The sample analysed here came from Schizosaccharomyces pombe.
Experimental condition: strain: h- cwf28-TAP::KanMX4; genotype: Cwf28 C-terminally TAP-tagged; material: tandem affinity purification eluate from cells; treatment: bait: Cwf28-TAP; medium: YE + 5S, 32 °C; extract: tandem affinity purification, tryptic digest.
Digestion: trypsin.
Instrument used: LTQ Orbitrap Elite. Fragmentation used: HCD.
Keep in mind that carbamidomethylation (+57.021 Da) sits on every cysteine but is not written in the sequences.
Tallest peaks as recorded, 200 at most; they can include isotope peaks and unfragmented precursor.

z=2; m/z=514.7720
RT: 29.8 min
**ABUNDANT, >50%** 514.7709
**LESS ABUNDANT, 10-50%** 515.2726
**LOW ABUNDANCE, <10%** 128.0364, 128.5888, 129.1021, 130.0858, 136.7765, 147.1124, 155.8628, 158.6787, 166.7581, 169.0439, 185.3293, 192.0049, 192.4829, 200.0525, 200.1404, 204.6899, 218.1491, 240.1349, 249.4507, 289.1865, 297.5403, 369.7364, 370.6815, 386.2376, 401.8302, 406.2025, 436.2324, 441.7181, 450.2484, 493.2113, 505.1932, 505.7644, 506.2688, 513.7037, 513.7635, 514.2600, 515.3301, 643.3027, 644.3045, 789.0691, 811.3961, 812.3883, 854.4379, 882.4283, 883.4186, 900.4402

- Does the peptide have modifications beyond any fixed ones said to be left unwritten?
  The answer is no.

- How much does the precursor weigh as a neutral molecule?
  The value is 1027.529 Da, the product of (m/z − 1.00728) and 2.

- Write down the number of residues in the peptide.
  9 residues long.

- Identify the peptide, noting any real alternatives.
  ERLDEPAAK (good)

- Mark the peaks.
  y1 147.1124; y2 218.1491; y3 289.1865; y4 386.2376; y8^2 450.2484; b5 643.3027; b6^2 370.6815; b7 811.3961; b7^2 406.2025; b8 882.4283; b8^2 441.7181; y1-H2O 129.1021; y1-NH3 130.0858; y2-H2O 200.1404; a8 854.4379; precursor-H2O^2 505.7644; precursor^2 514.7709; int(PAA) 240.1349; int(RLDE) 514.2600; precursor-H2O^2 iso1 506.2688; precursor^2 iso1 515.2726; b5 iso1 644.3045

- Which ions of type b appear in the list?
  b5, b6, b7 and b8.

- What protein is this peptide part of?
  Pre-mRNA-splicing factor brr2 (brr2, Q9UT24), residues 1088 to 1096.

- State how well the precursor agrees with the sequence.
  m/z calculated: 514.7722. Resulting error: -0.4 ppm.